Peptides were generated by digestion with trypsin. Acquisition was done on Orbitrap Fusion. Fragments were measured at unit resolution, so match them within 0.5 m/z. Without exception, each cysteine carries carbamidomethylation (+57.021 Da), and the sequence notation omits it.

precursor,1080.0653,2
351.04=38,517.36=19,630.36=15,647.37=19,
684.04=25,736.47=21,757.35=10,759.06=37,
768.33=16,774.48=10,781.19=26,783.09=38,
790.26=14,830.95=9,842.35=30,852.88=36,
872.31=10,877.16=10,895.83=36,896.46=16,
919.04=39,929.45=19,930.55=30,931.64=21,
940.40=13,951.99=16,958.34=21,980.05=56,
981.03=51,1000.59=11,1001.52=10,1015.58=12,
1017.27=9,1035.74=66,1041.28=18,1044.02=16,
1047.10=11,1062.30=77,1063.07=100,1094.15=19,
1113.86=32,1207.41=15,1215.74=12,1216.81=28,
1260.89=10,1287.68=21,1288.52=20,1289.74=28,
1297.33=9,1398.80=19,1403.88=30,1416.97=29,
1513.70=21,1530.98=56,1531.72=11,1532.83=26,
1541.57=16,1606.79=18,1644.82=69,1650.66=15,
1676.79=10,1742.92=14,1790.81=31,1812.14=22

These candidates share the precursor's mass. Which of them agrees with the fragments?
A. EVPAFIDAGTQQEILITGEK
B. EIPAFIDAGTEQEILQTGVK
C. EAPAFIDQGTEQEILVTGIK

Candidate C.

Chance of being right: 0.99
Assignments:
- 517.36: y5
- 630.36: y6
- 896.46: y16^2
- 929.45: b9
- 980.05: y18^2
- 1000.59: y9
- 1287.68: b12 or y12
- 1398.80: b13-H2O or y13-NH3
- 1416.97: b13
- 1530.98: y14
- 1790.81: y16